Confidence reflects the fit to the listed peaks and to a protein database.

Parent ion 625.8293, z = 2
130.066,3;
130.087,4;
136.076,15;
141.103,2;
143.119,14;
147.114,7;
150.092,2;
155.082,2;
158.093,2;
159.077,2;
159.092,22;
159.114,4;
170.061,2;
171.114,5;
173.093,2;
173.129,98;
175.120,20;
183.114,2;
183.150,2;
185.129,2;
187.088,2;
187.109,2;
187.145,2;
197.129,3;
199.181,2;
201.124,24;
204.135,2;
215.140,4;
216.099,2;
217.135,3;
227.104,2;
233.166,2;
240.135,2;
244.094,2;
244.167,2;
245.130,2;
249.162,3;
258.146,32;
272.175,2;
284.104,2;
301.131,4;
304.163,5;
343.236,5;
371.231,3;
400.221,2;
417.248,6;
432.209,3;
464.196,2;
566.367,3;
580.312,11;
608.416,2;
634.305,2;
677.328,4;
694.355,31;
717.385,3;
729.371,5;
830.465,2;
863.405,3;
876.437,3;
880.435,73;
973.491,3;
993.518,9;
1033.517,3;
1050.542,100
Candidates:
1. SIGLWNYIER	99%
Modified residues: none
Formula: C58H87N15O16
Theoretical neutral mass: 1249.6455 Da
Precursor mass error: -1.2 ppm
Explained intensity: 84%
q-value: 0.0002
Taxon: Homo sapiens
Precursor neutral mass: 1249.644 Da
Residues the ladder does not order: S1-I2
Fragment annotation:
136.076 → imm(Y)
143.119 → int(IG-CO)
158.093 → y1-NH3
159.092 → imm(W)
171.114 → int(IG)
173.129 → a2
175.120 → y1
183.114 → b2-H2O
201.124 → b2
240.135 → b3-H2O
258.146 → b3
301.131 → int(WN)
304.163 → y2
343.236 → a4
371.231 → b4
400.221 → y3-NH3
417.248 → y3
432.209 → y6-NH3^2
464.196 → int(WNY)
580.312 → y4
677.328 → y5-NH3
694.355 → y5
863.405 → y6-NH3
880.435 → y6
993.518 → y7
1033.517 → y8-NH3
1050.542 → y8

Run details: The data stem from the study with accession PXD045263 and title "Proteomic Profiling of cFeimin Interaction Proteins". Sample: Homo sapiens. The study searches for proteins that bind cFeimin in human skeletal muscle cells. Flag-tagged cFeimin was overexpressed by adenoviral infection in HSkMC cells, pulled down with anti-Flag beads after 48 h of differentiation, and two SDS-PAGE gel regions were analysed by mass spectrometry. Conditions of this sample: strain: HSkMC; material: skeletal muscle cells; genotype: overexpression of Flag-tagged cFeimin; treatment: adenoviral infection; bait Flag-cFeimin; time: 48 h differentiation; extract: anti-Flag (DYKDDDK) agarose pull-down; fraction: gel region 50-75 kDa. Digest: trypsin. The instrument in this experiment was Orbitrap Fusion; ions were fragmented by HCD.